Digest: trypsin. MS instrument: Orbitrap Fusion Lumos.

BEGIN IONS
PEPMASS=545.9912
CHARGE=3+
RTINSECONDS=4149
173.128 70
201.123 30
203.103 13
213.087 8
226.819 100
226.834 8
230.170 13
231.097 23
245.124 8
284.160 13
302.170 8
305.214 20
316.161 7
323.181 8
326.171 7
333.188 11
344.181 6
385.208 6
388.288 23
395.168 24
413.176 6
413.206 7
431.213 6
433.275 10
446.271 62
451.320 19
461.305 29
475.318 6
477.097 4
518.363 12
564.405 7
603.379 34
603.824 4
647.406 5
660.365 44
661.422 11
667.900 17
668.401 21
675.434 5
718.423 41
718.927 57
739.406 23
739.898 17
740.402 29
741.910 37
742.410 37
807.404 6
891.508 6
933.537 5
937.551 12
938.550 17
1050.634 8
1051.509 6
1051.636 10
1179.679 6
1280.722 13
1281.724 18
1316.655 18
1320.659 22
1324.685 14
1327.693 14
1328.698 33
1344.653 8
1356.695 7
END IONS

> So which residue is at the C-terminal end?
Arginine, written R.

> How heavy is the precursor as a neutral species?
Multiplying (m/z − 1.00728) by 3 gives a neutral mass of 1634.952 Da.

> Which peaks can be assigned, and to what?
- y3, 333.188
- y4, 446.271
- y6, 660.365
- y8++, 603.379
- y9++, 667.900
- y10++, 718.423
- b2, 201.123
- b3, 302.170
- b4, 431.213
- y2-NH3, 245.124
- y3-NH3, 316.161
- b3-H2O, 284.160
- b4-H2O, 413.206
- a2, 173.128
- LTE-H2O internal, 326.171
- LTE internal, 344.181
- K[TMTpro]DV internal, 647.406
- IK[TMTpro]D internal, 661.422
- EIK[TMTpro] internal, 675.434
- tag ion, 305.214
- y9++ isotope, 668.401
- y10++ isotope, 718.927

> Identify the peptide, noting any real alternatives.
SLTEIK[TMTpro]DVLASR (confident, 99%)

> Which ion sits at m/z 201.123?
The peak at m/z 201.123 comes from b2, that is, the first 2 residues (SL), charge 1+.